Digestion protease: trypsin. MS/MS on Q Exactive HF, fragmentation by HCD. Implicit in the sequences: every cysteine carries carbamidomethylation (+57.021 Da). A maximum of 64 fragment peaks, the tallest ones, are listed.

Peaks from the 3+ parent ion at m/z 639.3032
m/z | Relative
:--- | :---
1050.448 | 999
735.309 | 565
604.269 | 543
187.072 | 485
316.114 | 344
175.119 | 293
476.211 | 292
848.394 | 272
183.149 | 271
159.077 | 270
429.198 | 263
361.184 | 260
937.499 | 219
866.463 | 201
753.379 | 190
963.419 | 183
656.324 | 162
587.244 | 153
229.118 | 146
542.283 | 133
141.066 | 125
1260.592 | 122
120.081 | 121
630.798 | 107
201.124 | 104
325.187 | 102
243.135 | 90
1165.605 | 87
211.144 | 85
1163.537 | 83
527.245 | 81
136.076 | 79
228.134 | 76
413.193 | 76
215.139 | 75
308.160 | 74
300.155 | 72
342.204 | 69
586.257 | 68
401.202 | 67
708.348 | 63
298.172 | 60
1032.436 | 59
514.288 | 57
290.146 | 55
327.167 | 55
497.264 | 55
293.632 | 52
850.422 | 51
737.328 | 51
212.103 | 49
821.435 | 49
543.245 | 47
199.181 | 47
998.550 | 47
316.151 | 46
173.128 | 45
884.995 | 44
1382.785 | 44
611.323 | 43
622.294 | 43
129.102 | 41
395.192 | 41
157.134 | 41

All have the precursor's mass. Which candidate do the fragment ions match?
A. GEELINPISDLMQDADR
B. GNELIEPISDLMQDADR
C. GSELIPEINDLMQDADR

Answer: A
Matched b and y ion counts: 19 for A, 15 for B and 8 for C.

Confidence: very likely, 90%
Fragment matches:
a2: 159.077
internal IS-CO: 173.128
y1: 175.119
internal PI-CO: 183.149
b2: 187.072
internal IS: 201.124
internal PI: 211.144
internal NP: 212.103
internal EL-CO: 215.139
internal IN: 228.134
internal DL: 229.118
internal EL: 243.135
y2: 290.146
y5-H2O 2+: 293.632
b3: 316.114
internal ISD: 316.151
internal INP: 325.187
y3: 361.184
a4: 401.202
b4: 429.198
y4: 476.211
a5: 514.288
b5: 542.283
y5-H2O: 586.257
y5-NH3: 587.244
y5: 604.269
y11 2+: 630.798
b6: 656.324
y6: 735.309
b7: 753.379
y7: 848.394
b8: 866.463
y8: 963.419
y9-H2O: 1032.436
y9: 1050.448
y10: 1163.537
y11: 1260.592